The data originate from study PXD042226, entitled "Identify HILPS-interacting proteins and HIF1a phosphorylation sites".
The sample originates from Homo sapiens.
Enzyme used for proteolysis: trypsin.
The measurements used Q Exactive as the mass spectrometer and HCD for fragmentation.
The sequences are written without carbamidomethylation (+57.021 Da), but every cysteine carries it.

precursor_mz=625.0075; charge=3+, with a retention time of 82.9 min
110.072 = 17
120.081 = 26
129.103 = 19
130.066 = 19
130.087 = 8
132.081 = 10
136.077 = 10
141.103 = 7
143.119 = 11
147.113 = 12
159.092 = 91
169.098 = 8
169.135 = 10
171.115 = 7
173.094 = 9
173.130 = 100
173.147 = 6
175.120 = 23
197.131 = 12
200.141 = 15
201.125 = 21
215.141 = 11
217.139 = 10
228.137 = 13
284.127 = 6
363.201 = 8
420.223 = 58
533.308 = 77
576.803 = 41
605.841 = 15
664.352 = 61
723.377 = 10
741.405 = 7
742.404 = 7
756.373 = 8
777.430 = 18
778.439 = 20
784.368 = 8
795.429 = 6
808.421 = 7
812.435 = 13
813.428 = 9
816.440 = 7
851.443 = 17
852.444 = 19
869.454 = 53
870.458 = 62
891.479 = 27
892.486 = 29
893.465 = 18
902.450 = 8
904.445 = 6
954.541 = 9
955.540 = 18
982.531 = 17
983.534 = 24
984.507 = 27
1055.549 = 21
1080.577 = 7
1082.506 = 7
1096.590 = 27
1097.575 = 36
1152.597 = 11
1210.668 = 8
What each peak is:
mz,ion
533.31,y5
664.35,y6
420.22,y4
869.45,b9
892.49,y8 13C
891.48,y8
1096.59,b11
175.12,y1
777.43,y7
851.44,b9-H2O
982.53,b10
812.44,b8
215.14,a2
723.38,b7-H2O
954.54,a10
363.20,y3
741.41,b7
Call: Q(+0.98)ISRPSAAGINLMIGSTR
Chance of being right: 90%
Mods: deamidation on Q1
Molecular formula: C78H137N25O26S
Calculated monoisotopic mass: 1871.9887 Da
Error: +6.4 ppm
Explained intensity: 35%
Organism: Homo sapiens
Neutral mass: 1872.001 Da
Order not fixed by the main ion series: Q1-A7, S16-T17